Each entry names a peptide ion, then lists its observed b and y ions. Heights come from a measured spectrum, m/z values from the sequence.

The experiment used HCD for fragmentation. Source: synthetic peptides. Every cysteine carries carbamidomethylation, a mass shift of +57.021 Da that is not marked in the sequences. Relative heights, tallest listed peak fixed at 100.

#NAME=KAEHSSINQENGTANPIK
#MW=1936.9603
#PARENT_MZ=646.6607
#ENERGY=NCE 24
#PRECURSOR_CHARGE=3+
* mass_to_charge:147.113; relInt:9; assignment:y1
* mass_to_charge:260.197; relInt:1; assignment:y2
* mass_to_charge:320.656; relInt:1; assignment:b6++
* mass_to_charge:329.182; relInt:4; assignment:b3
* mass_to_charge:357.250; relInt:21; assignment:y3
* mass_to_charge:377.198; relInt:5; assignment:b7++
* mass_to_charge:407.725; relInt:5; assignment:y8++
* mass_to_charge:434.220; relInt:16; assignment:b8++
* mass_to_charge:466.241; relInt:9; assignment:b4
* mass_to_charge:471.293; relInt:7; assignment:y4
* mass_to_charge:472.246; relInt:2; assignment:y9++
* mass_to_charge:498.249; relInt:52; assignment:b9++
* mass_to_charge:536.275; relInt:11; assignment:y10++
* mass_to_charge:542.330; relInt:12; assignment:y5
* mass_to_charge:553.273; relInt:6; assignment:b5
* mass_to_charge:562.770; relInt:100; assignment:b10++
* mass_to_charge:593.297; relInt:19; assignment:y11++
* mass_to_charge:619.792; relInt:44; assignment:b11++
* mass_to_charge:640.305; relInt:6; assignment:b6
* mass_to_charge:643.377; relInt:11; assignment:y6
* mass_to_charge:648.302; relInt:10; assignment:b12++
* mass_to_charge:649.839; relInt:1; assignment:y12++
* mass_to_charge:693.355; relInt:4; assignment:y13++
* mass_to_charge:698.826; relInt:10; assignment:b13++
* mass_to_charge:700.399; relInt:45; assignment:y7
* mass_to_charge:734.345; relInt:5; assignment:b14++
* mass_to_charge:736.871; relInt:5; assignment:y14++
* mass_to_charge:753.389; relInt:19; assignment:b7
* mass_to_charge:791.366; relInt:24; assignment:b15++
* mass_to_charge:805.400; relInt:5; assignment:y15++
* mass_to_charge:814.442; relInt:78; assignment:y8
* mass_to_charge:839.893; relInt:1; assignment:b16++
* mass_to_charge:867.432; relInt:17; assignment:b8
* mass_to_charge:896.435; relInt:8; assignment:b17++
* mass_to_charge:905.440; relInt:5; assignment:y17++
* mass_to_charge:943.484; relInt:31; assignment:y9
* mass_to_charge:995.490; relInt:6; assignment:b9
* mass_to_charge:1071.543; relInt:7; assignment:y10
* mass_to_charge:1124.533; relInt:5; assignment:b10
* mass_to_charge:1185.586; relInt:3; assignment:y11

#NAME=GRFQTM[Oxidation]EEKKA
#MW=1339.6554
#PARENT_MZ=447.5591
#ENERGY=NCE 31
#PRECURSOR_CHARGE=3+
* mass_to_charge:214.130; relInt:22; assignment:b2
* mass_to_charge:218.150; relInt:48; assignment:y2
* mass_to_charge:295.656; relInt:10; assignment:b5++
* mass_to_charge:346.245; relInt:40; assignment:y3
* mass_to_charge:361.198; relInt:29; assignment:b3
* mass_to_charge:376.186; relInt:19; assignment:y6++
* mass_to_charge:475.287; relInt:27; assignment:y4
* mass_to_charge:489.257; relInt:100; assignment:b4
* mass_to_charge:590.305; relInt:62; assignment:b5
* mass_to_charge:604.330; relInt:62; assignment:y5
* mass_to_charge:751.365; relInt:17; assignment:y6
* mass_to_charge:995.425; relInt:13; assignment:b8

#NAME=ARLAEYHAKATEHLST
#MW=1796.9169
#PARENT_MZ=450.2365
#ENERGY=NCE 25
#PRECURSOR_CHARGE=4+
* mass_to_charge:120.066; relInt:39; assignment:y1
* mass_to_charge:207.098; relInt:19; assignment:y2
* mass_to_charge:320.182; relInt:1; assignment:y3
* mass_to_charge:341.230; relInt:2; assignment:b3
* mass_to_charge:344.169; relInt:1; assignment:y6++
* mass_to_charge:365.524; relInt:4; assignment:y10+++
* mass_to_charge:371.205; relInt:2; assignment:b10+++
* mass_to_charge:412.267; relInt:4; assignment:b4
* mass_to_charge:419.879; relInt:12; assignment:y11+++
* mass_to_charge:421.219; relInt:18; assignment:b7++
* mass_to_charge:443.735; relInt:1; assignment:y8++
* mass_to_charge:456.738; relInt:5; assignment:b8++
* mass_to_charge:457.241; relInt:3; assignment:y4
* mass_to_charge:479.254; relInt:7; assignment:y9++
* mass_to_charge:493.588; relInt:100; assignment:b13+++
* mass_to_charge:520.785; relInt:5; assignment:b9++
* mass_to_charge:531.283; relInt:71; assignment:b14+++
* mass_to_charge:541.309; relInt:28; assignment:b5
* mass_to_charge:547.783; relInt:10; assignment:y10++
* mass_to_charge:556.304; relInt:2; assignment:b10++
* mass_to_charge:560.294; relInt:88; assignment:b15+++
* mass_to_charge:629.315; relInt:3; assignment:y11++
* mass_to_charge:671.349; relInt:4; assignment:b12++
* mass_to_charge:693.836; relInt:1; assignment:y12++
* mass_to_charge:704.373; relInt:7; assignment:b6
* mass_to_charge:739.879; relInt:16; assignment:b13++
* mass_to_charge:841.432; relInt:1; assignment:b7

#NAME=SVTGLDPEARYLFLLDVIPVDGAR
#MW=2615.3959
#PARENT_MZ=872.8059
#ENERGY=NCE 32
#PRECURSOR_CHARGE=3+
* mass_to_charge:175.119; relInt:9; assignment:y1
* mass_to_charge:187.108; relInt:22; assignment:b2
* mass_to_charge:288.155; relInt:6; assignment:b3
* mass_to_charge:303.178; relInt:37; assignment:y3
* mass_to_charge:307.666; relInt:10; assignment:y6++
* mass_to_charge:418.204; relInt:4; assignment:y4
* mass_to_charge:458.261; relInt:4; assignment:b5
* mass_to_charge:573.288; relInt:6; assignment:b6
* mass_to_charge:595.296; relInt:3; assignment:b11++
* mass_to_charge:614.326; relInt:100; assignment:y6
* mass_to_charge:725.372; relInt:6; assignment:b13++
* mass_to_charge:727.410; relInt:29; assignment:y7
* mass_to_charge:781.914; relInt:5; assignment:b14++
* mass_to_charge:826.478; relInt:21; assignment:y8
* mass_to_charge:909.517; relInt:10; assignment:y16++
* mass_to_charge:941.505; relInt:40; assignment:y9
* mass_to_charge:1022.565; relInt:48; assignment:y18++
* mass_to_charge:1054.589; relInt:14; assignment:y10
* mass_to_charge:1080.078; relInt:12; assignment:y19++
* mass_to_charge:1165.131; relInt:6; assignment:y21++
* mass_to_charge:1167.673; relInt:8; assignment:y11
* mass_to_charge:1189.585; relInt:6; assignment:b11
* mass_to_charge:1215.655; relInt:11; assignment:y22++
* mass_to_charge:1302.669; relInt:10; assignment:b12
* mass_to_charge:1314.742; relInt:5; assignment:y12
* mass_to_charge:1449.737; relInt:6; assignment:b13
* mass_to_charge:1562.821; relInt:5; assignment:b14

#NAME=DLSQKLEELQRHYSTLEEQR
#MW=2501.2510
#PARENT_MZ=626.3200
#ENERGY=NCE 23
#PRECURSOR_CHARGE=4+
* mass_to_charge:229.118; relInt:17; assignment:b2
* mass_to_charge:303.178; relInt:16; assignment:y2
* mass_to_charge:337.677; relInt:8; assignment:y5++
* mass_to_charge:432.220; relInt:10; assignment:y3
* mass_to_charge:513.249; relInt:10; assignment:y8++
* mass_to_charge:520.602; relInt:7; assignment:y12+++
* mass_to_charge:547.618; relInt:15; assignment:b13+++
* mass_to_charge:561.263; relInt:33; assignment:y4
* mass_to_charge:563.617; relInt:6; assignment:y13+++
* mass_to_charge:576.629; relInt:30; assignment:b14+++
* mass_to_charge:610.311; relInt:21; assignment:b15+++
* mass_to_charge:648.006; relInt:16; assignment:b16+++
* mass_to_charge:674.347; relInt:9; assignment:y5
* mass_to_charge:691.020; relInt:19; assignment:b17+++
* mass_to_charge:729.710; relInt:7; assignment:y17+++
* mass_to_charge:734.034; relInt:17; assignment:b18+++
* mass_to_charge:739.392; relInt:19; assignment:b12++
* mass_to_charge:758.721; relInt:100; assignment:y18+++
* mass_to_charge:775.394; relInt:15; assignment:y6
* mass_to_charge:862.427; relInt:12; assignment:y7

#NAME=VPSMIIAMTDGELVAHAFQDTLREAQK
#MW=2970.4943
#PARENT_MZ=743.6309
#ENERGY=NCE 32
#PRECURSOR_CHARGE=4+
* mass_to_charge:147.113; relInt:27; assignment:y1
* mass_to_charge:197.128; relInt:40; assignment:b2
* mass_to_charge:275.171; relInt:6; assignment:y2
* mass_to_charge:284.160; relInt:28; assignment:b3
* mass_to_charge:415.201; relInt:30; assignment:b4
* mass_to_charge:423.246; relInt:25; assignment:y7++
* mass_to_charge:481.916; relInt:13; assignment:y12+++
* mass_to_charge:505.595; relInt:13; assignment:y13+++
* mass_to_charge:528.285; relInt:49; assignment:b5
* mass_to_charge:538.618; relInt:10; assignment:y14+++
* mass_to_charge:576.313; relInt:17; assignment:y15+++
* mass_to_charge:618.323; relInt:17; assignment:y10++
* mass_to_charge:619.327; relInt:6; assignment:y16+++
* mass_to_charge:638.334; relInt:18; assignment:y17+++
* mass_to_charge:641.369; relInt:28; assignment:b6
* mass_to_charge:653.841; relInt:24; assignment:y11++
* mass_to_charge:676.676; relInt:9; assignment:y18+++
* mass_to_charge:710.359; relInt:55; assignment:y19+++
* mass_to_charge:712.406; relInt:52; assignment:b7
* mass_to_charge:722.371; relInt:87; assignment:y12++
* mass_to_charge:754.039; relInt:54; assignment:y20+++
* mass_to_charge:757.889; relInt:90; assignment:y13++
* mass_to_charge:777.718; relInt:52; assignment:y21+++
* mass_to_charge:807.423; relInt:94; assignment:y14++
* mass_to_charge:815.413; relInt:61; assignment:y22+++
* mass_to_charge:843.447; relInt:11; assignment:b8
* mass_to_charge:853.107; relInt:9; assignment:y23+++
* mass_to_charge:863.965; relInt:52; assignment:y15++
* mass_to_charge:896.788; relInt:9; assignment:y24+++
* mass_to_charge:928.487; relInt:19; assignment:y16++
* mass_to_charge:942.470; relInt:15; assignment:b26+++
* mass_to_charge:942.473; relInt:15; assignment:b18++
* mass_to_charge:944.494; relInt:9; assignment:b9
* mass_to_charge:956.997; relInt:51; assignment:y17++
* mass_to_charge:960.511; relInt:13; assignment:y8
* mass_to_charge:1006.503; relInt:15; assignment:b19++
* mass_to_charge:1014.511; relInt:49; assignment:y18++
* mass_to_charge:1065.035; relInt:100; assignment:y19++
* mass_to_charge:1130.555; relInt:43; assignment:y20++
* mass_to_charge:1166.073; relInt:72; assignment:y21++
* mass_to_charge:1222.616; relInt:21; assignment:y22++
* mass_to_charge:1245.585; relInt:12; assignment:b12
* mass_to_charge:1306.675; relInt:9; assignment:y11

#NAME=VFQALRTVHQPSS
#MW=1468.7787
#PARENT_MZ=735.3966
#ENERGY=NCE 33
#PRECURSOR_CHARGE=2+
* mass_to_charge:106.050; relInt:1; assignment:y1
* mass_to_charge:193.082; relInt:25; assignment:y2
* mass_to_charge:247.144; relInt:9; assignment:b2
* mass_to_charge:290.135; relInt:100; assignment:y3
* mass_to_charge:375.203; relInt:9; assignment:b3
* mass_to_charge:408.740; relInt:3; assignment:b7++
* mass_to_charge:418.193; relInt:7; assignment:y4
* mass_to_charge:446.240; relInt:5; assignment:b4
* mass_to_charge:526.804; relInt:42; assignment:b9++
* mass_to_charge:548.299; relInt:2; assignment:y10++
* mass_to_charge:555.252; relInt:7; assignment:y5
* mass_to_charge:559.324; relInt:1; assignment:b5
* mass_to_charge:590.833; relInt:61; assignment:b10++
* mass_to_charge:612.328; relInt:4; assignment:y11++
* mass_to_charge:639.359; relInt:3; assignment:b11++
* mass_to_charge:682.875; relInt:7; assignment:b12++
* mass_to_charge:685.862; relInt:6; assignment:y12++
* mass_to_charge:715.425; relInt:6; assignment:b6
* mass_to_charge:816.473; relInt:9; assignment:b7
* mass_to_charge:911.469; relInt:4; assignment:y8
* mass_to_charge:915.541; relInt:45; assignment:b8
* mass_to_charge:1052.600; relInt:71; assignment:b9
* mass_to_charge:1095.591; relInt:11; assignment:y10
* mass_to_charge:1180.659; relInt:69; assignment:b10
* mass_to_charge:1223.649; relInt:10; assignment:y11
* mass_to_charge:1370.718; relInt:1; assignment:y12

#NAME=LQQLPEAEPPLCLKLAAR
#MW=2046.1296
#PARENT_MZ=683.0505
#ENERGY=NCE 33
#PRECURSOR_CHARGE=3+
* mass_to_charge:175.119; relInt:3; assignment:y1
* mass_to_charge:242.150; relInt:47; assignment:b2
* mass_to_charge:246.156; relInt:1; assignment:y2
* mass_to_charge:317.193; relInt:3; assignment:y3
* mass_to_charge:370.208; relInt:46; assignment:b3
* mass_to_charge:416.247; relInt:1; assignment:y7++
* mass_to_charge:430.277; relInt:5; assignment:y4
* mass_to_charge:472.789; relInt:1; assignment:y8++
* mass_to_charge:483.293; relInt:7; assignment:b4
* mass_to_charge:521.315; relInt:10; assignment:y9++
* mass_to_charge:558.372; relInt:4; assignment:y5
* mass_to_charge:569.842; relInt:100; assignment:y10++
* mass_to_charge:634.363; relInt:1; assignment:y11++
* mass_to_charge:669.882; relInt:5; assignment:y12++
* mass_to_charge:671.456; relInt:4; assignment:y6
* mass_to_charge:734.403; relInt:4; assignment:y13++
* mass_to_charge:780.425; relInt:1; assignment:b7
* mass_to_charge:782.929; relInt:28; assignment:y14++
* mass_to_charge:831.487; relInt:6; assignment:y7
* mass_to_charge:839.471; relInt:3; assignment:y15++
* mass_to_charge:903.501; relInt:1; assignment:y16++
* mass_to_charge:909.468; relInt:1; assignment:b8
* mass_to_charge:944.571; relInt:3; assignment:y8
* mass_to_charge:1041.624; relInt:13; assignment:y9
* mass_to_charge:1138.677; relInt:63; assignment:y10
* mass_to_charge:1267.719; relInt:5; assignment:y11
* mass_to_charge:1338.756; relInt:6; assignment:y12
* mass_to_charge:1467.799; relInt:2; assignment:y13
* mass_to_charge:1564.852; relInt:3; assignment:y14

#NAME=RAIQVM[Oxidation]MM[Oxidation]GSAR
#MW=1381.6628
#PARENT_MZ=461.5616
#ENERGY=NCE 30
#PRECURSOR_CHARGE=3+
* mass_to_charge:175.119; relInt:23; assignment:y1
* mass_to_charge:235.148; relInt:26; assignment:b4++
* mass_to_charge:246.156; relInt:3; assignment:y2
* mass_to_charge:269.126; relInt:3; assignment:y5++
* mass_to_charge:284.682; relInt:14; assignment:b5++
* mass_to_charge:333.188; relInt:3; assignment:y3
* mass_to_charge:334.646; relInt:11; assignment:y6++
* mass_to_charge:341.230; relInt:25; assignment:b3
* mass_to_charge:358.200; relInt:20; assignment:b6++
* mass_to_charge:390.210; relInt:76; assignment:y4
* mass_to_charge:408.164; relInt:7; assignment:y7++
* mass_to_charge:469.288; relInt:100; assignment:b4
* mass_to_charge:537.245; relInt:43; assignment:y5
* mass_to_charge:568.357; relInt:99; assignment:b5
* mass_to_charge:668.285; relInt:56; assignment:y6
* mass_to_charge:715.392; relInt:31; assignment:b6
* mass_to_charge:815.321; relInt:14; assignment:y7
* mass_to_charge:846.432; relInt:11; assignment:b7

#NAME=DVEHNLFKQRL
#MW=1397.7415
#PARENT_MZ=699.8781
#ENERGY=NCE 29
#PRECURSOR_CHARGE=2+
* mass_to_charge:215.103; relInt:17; assignment:b2
* mass_to_charge:288.203; relInt:11; assignment:y2
* mass_to_charge:344.145; relInt:3; assignment:b3
* mass_to_charge:416.262; relInt:18; assignment:y3
* mass_to_charge:459.780; relInt:4; assignment:y7++
* mass_to_charge:481.204; relInt:26; assignment:b4
* mass_to_charge:528.309; relInt:100; assignment:y8++
* mass_to_charge:544.357; relInt:26; assignment:y4
* mass_to_charge:592.830; relInt:49; assignment:y9++
* mass_to_charge:595.247; relInt:25; assignment:b5
* mass_to_charge:634.331; relInt:25; assignment:b10++
* mass_to_charge:642.365; relInt:40; assignment:y10++
* mass_to_charge:708.331; relInt:20; assignment:b6
* mass_to_charge:804.509; relInt:33; assignment:y6
* mass_to_charge:855.400; relInt:7; assignment:b7
* mass_to_charge:918.552; relInt:61; assignment:y7
* mass_to_charge:983.495; relInt:4; assignment:b8
* mass_to_charge:1055.611; relInt:19; assignment:y8
* mass_to_charge:1184.653; relInt:7; assignment:y9